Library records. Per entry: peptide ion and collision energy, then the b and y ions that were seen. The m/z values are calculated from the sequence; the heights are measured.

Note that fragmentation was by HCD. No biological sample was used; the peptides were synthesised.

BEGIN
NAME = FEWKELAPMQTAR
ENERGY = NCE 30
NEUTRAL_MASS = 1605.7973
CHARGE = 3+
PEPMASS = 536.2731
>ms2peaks
703.356,100 = y6
352.181,87 = y6 2+
475.262,67 = y4
606.303,52 = y5
277.118,29 = b2
904.456,27 = b7
347.204,21 = y3
175.119,18 = y1
720.335,17 = b5
833.419,12 = b6
774.393,11 = y7
159.092,11 = immonium W
1016.519,9 = y9
572.811,4 = y10 2+
665.850,4 = y11 2+
887.477,4 = y8
END

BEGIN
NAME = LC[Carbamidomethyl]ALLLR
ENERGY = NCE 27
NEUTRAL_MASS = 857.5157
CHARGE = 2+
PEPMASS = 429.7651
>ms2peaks
585.408,100 = y5
745.439,45 = y6
514.371,23 = y4
274.122,20 = b2
373.223,13 = y6 2+
401.287,12 = y3
345.159,9 = b3
175.119,6 = y1
288.203,5 = y2
458.243,2 = b4
571.327,1 = b5
END

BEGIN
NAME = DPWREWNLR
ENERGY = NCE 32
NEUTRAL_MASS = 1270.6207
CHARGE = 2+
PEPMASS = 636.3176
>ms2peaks
578.804,100 = y8 2+
175.119,3 = y1
717.368,2 = y5
588.325,2 = y4
530.278,2 = y7 2+
437.238,1 = y6 2+
870.389,1 = b6
984.432,1 = b7
213.087,1 = b2
288.203,1 = y2
402.246,1 = y3
684.310,1 = b5
1097.516,1 = b8
492.720,1 = b7 2+
555.267,1 = b4
435.698,1 = b6 2+
399.166,1 = b3
873.469,1 = y6
END

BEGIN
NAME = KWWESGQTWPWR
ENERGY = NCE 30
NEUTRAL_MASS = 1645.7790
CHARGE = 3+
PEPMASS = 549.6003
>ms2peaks
458.251,100 = y3
644.330,20 = y4
745.378,20 = y5
1003.463,12 = b8
229.629,12 = y3 2+
175.119,11 = y1
902.416,10 = b7
361.198,7 = y2
630.303,6 = b4
501.261,5 = b3
774.357,5 = b6
717.336,5 = b5
502.235,2 = b8 2+
322.669,2 = y4 2+
315.182,2 = b2
873.437,1 = y6
930.458,1 = y7
387.682,1 = b6 2+
END

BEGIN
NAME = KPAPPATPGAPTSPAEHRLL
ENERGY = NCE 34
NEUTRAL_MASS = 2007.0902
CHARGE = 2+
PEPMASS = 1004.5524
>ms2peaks
856.460,100 = y17 2+
1345.722,29 = y13
538.346,16 = y4
1120.611,13 = y10
663.382,11 = b7
297.192,9 = b3
673.365,8 = y13 2+
835.478,6 = y7
807.934,6 = y16 2+
394.245,5 = b4
226.155,5 = b2
891.979,5 = y18 2+
562.335,4 = b6
940.505,3 = y19 2+
1614.860,3 = y16
1446.770,3 = y14
922.510,2 = y8
882.463,2 = b18 2+
1248.670,2 = y12
888.494,2 = b10
401.287,2 = y3
560.809,2 = y10 2+
723.889,2 = y14 2+
939.005,2 = b19 2+
1191.648,2 = y11
667.389,1 = y5
1517.807,1 = y15
738.426,1 = y6
491.298,1 = b5
1470.759,1 = b16
1023.558,1 = y9
1711.913,1 = y17
624.838,1 = y12 2+
END